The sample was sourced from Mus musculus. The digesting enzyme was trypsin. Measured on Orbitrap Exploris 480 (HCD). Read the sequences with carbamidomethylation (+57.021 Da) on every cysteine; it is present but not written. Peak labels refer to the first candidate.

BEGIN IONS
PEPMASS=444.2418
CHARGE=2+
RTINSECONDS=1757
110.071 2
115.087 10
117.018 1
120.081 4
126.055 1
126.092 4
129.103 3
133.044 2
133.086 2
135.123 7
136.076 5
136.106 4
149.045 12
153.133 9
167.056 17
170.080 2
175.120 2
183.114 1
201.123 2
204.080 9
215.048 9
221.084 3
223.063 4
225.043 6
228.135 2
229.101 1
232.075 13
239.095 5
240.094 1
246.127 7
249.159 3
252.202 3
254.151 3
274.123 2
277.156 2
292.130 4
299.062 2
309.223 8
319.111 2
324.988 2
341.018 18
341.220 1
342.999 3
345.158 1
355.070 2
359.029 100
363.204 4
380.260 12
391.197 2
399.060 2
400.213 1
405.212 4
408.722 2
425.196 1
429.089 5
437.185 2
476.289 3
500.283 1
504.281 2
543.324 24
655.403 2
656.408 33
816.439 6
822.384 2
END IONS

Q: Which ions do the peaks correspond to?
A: 133.044 = imm. C(cam) | 135.123 = y1-H2O | 136.076 = imm. Y | 136.106 = y1-NH3 | 153.133 = y1 | 204.080 = a2 | 228.135 = int. AGV | 232.075 = b2 | 252.202 = y2 | 292.130 = int. YAG | 309.223 = y3 | 345.158 = b3 | 380.260 = y4 | 391.197 = int. YAGV | 400.213 = y7-NH3++ | 405.212 = int. LYAG | 408.722 = y7++ | 437.185 = int. CLY | 543.324 = y5 | 656.408 = y6 | 816.439 = y7

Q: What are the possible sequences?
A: ACLYAGVK(+6.02) (confident, 99%)